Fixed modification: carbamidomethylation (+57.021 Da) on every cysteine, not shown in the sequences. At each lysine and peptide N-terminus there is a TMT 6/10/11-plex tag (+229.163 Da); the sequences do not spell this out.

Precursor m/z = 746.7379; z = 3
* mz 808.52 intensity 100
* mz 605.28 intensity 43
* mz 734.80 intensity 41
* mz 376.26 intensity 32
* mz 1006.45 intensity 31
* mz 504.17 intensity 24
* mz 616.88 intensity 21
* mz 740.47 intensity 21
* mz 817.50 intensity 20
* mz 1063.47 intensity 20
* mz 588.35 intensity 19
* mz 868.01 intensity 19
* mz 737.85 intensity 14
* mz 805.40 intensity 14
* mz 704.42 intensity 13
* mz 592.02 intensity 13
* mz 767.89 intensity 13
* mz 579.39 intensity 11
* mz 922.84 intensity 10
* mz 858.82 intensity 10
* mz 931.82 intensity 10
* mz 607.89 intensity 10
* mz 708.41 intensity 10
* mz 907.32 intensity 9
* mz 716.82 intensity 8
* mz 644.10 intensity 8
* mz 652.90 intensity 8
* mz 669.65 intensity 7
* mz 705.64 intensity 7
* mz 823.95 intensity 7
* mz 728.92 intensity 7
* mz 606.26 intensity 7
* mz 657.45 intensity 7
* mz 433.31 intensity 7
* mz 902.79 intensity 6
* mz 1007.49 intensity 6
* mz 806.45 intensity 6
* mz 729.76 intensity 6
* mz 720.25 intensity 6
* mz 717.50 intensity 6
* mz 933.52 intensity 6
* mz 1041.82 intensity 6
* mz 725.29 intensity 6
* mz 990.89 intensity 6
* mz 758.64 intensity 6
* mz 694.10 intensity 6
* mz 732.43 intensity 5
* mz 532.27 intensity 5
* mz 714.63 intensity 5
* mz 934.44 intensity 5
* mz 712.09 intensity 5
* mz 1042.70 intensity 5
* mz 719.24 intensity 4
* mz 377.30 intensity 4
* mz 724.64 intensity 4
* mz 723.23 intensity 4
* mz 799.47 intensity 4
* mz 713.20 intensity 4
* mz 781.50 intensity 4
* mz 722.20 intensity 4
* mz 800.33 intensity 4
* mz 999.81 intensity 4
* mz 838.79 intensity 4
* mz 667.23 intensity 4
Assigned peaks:
ion	m/z
y1+ +K	376.26
y2+ +Q	504.17
y3+ +T	605.28
y4+ +V	704.42
y5+ +T	805.40
y9++	588.35
y10++ +G	616.88
b6+	907.32
b7+ +V	1006.45
b8+ +G	1063.47
b8++	532.27
b11++ +PGS	652.90
b13++ +ET	767.89
b14++ +V	817.50
b15++ +T	868.01
b16++ +Q	931.82
y9-H2O++	579.39
y10-H2O++	607.89
b12-H2O++	708.41
b14-H2O++	808.52
b15-H2O++	858.82
b16-H2O++	922.84
y1+ isotope	377.30
y3+ isotope	606.26
y5+ isotope	806.45
b7+ isotope	1007.49
Putative peptide: LDSFSQVGPGSETVTQK
ID confidence: 0.99
Molecular formula: C92[13C]8H162N22[15N]2O33 | Theoretical neutral mass: 2237.1945 Da | Mass error: -1.2 ppm | Explained intensity: 63% | Backbone bonds with an ion: 9 of 16 | Precursor neutral mass: 2237.192 Da

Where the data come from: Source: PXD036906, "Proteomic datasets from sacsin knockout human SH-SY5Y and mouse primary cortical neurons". Organism of origin: Mus musculus. Peptides were produced with trypsin as the protease. MS2 fragmentation method: CID. Fragments were measured at unit resolution, so match them within 0.5 m/z.